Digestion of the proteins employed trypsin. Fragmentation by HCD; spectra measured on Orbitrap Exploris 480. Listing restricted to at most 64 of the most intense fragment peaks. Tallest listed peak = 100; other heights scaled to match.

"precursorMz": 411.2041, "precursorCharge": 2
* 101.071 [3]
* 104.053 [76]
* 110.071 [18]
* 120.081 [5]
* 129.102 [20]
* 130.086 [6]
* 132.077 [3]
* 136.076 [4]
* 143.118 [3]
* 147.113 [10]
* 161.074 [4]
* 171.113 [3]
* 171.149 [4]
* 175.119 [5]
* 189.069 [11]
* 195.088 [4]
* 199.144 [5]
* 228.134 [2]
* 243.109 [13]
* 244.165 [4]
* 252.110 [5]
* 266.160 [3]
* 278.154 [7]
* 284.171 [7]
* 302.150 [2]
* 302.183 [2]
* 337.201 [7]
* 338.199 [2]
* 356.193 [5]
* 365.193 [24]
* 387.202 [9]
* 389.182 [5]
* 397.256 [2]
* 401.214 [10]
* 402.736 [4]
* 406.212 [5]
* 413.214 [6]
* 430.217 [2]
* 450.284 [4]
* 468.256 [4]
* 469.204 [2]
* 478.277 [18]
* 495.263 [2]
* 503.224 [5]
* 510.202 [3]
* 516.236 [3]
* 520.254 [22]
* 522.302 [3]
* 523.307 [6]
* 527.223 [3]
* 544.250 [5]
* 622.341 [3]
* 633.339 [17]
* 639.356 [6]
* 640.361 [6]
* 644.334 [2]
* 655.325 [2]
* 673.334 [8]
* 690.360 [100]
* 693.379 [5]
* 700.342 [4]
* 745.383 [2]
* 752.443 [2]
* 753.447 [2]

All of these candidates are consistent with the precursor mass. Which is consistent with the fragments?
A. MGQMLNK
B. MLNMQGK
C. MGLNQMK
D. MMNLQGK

C: MGLNQMK. The number of matched b and y ions is 4 for A, 2 for B, 9 for C and 2 for D.

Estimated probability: 99%
Annotated peaks: 690.360 y6, 104.053 imm(M), 520.254 y4, 129.102 y1-H2O, 633.339 y5, 243.109 internal-NQ, 189.069 b2, 147.113 y1, 673.334 y6-NH3, 278.154 y2, 413.214 internal-GLNQ, 130.086 y1-NH3, 356.193 internal-LNQ, 406.212 y3, 544.250 b5, 503.224 y4-NH3, 389.182 y3-NH3, 161.074 a2, 527.223 b5-NH3, 143.118 internal-GL-CO, 101.071 imm(Q), 171.113 internal-GL, 228.134 internal-LN, 302.150 b3
Probably co-isolated: HGGIIINQLHK [z=3] - 195.088 b2, 252.110 b3, 284.171 y2, 365.193 b4, 397.256 y3, 478.277 b5, 639.356 y5, 752.443 y6